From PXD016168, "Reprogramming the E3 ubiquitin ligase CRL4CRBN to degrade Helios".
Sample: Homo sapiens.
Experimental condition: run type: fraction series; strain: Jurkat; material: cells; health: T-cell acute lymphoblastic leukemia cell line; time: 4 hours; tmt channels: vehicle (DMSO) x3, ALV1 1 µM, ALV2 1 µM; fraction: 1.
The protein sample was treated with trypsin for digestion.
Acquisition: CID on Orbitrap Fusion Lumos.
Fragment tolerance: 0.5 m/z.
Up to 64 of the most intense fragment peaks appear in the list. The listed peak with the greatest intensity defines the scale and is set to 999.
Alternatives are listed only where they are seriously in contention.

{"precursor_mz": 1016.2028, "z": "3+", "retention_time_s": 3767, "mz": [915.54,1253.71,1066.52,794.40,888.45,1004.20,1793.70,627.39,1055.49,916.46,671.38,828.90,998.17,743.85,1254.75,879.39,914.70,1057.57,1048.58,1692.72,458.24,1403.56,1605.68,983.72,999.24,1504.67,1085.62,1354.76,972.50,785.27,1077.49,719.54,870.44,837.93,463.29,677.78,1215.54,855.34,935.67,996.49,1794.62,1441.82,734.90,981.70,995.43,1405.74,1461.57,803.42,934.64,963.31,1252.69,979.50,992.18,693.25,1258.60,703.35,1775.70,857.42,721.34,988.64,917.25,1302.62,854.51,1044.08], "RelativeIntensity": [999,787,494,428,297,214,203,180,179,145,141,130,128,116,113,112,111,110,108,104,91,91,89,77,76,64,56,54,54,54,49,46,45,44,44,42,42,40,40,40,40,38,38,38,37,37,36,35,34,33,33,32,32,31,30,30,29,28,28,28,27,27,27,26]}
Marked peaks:
- y2 +SK(tmt), 463.29
- y6, 915.54
- y6(2+), 458.24
- y8 +AV, 1085.62
- y10 +PA, 1253.71
- y10(2+), 627.39
- y11 +T, 1354.76
- y11(2+), 677.78
- y12 +S, 1441.82
- y12(2+), 721.34
- y22(2+), 1252.69
- b4, 671.38
- b6 +PS, 855.34
- b8 +SI, 1055.49
- b9 +C(cam), 1215.54
- b10 +S, 1302.62
- b11 +T, 1403.56
- b12 +T, 1504.67
- b13 +T, 1605.68
- b13(2+), 803.42
- b14 +S, 1692.72
- b15 +T, 1793.70
- b19(2+), 1066.52
- y18-18(2+), 1044.08
- b12-18(2+), 743.85
- b13-18(2+), 794.40
- b14-18(2+), 837.93
- b15-18(2+), 888.45
- b17-18(2+), 972.50
- b19-18(2+), 1057.57
- y10 iso1, 1254.75
- b15 iso1, 1794.62
Candidates, best first:
- (tmt)-AQNQPSSIC(cam)STTTSTPAAVPVQQSK(tmt) - 0.99
PTMs: a TMT 6/10/11-plex tag on the N-terminus, carbamidomethylation on C9 and a TMT 6/10/11-plex tag on K25 | Bonds covered: 14 of 24 | Taxon: Homo sapiens | Precursor neutral mass: 3045.587 Da